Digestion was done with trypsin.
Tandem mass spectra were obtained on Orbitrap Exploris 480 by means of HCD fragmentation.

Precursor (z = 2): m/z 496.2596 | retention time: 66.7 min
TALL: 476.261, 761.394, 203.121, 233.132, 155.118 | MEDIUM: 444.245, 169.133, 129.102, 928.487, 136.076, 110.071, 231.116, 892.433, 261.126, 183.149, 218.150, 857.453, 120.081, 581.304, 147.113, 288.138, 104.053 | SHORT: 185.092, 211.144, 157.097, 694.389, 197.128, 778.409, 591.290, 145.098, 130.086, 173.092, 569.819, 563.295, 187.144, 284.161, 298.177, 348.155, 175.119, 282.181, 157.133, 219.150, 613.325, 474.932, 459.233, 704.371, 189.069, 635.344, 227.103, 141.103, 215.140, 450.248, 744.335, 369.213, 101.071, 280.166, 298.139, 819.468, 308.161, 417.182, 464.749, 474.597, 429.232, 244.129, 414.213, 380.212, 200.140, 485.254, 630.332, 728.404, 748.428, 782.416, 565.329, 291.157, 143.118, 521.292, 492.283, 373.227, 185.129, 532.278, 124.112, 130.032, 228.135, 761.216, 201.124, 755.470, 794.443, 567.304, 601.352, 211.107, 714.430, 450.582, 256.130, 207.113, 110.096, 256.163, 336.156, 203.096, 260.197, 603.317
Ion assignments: y1 at 175.119, y4 at 476.261, y5 at 591.290, y6 at 704.371, y7 at 761.394, y8 at 892.433, b2 at 231.116, b3 at 288.138, y4-NH3 at 459.233, a2 at 203.121, internal MGID at 417.182, immonium M at 104.053, immonium F at 120.081
Ranked matches:
  VMGIDPGFR (confidence 90%)
Mods: none
Molecular formula: C44H70N12O12S
Theoretical neutral mass: 990.4957 Da
Explained intensity: 35%
Bonds covered: 6 of 8
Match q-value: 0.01
Observed mass: 990.505 Da
Order not shown by the fragments: P6-F8
Further peaks fit a co-eluting peptide: M(+15.99)ISPLAYIHPEAK (3+, m/z 495.93): y1 at 147.113, y2 at 218.150, b2 at 261.126, y4 at 444.245, y5 at 581.304, y6 at 694.389, y7 at 857.453, y8 at 928.487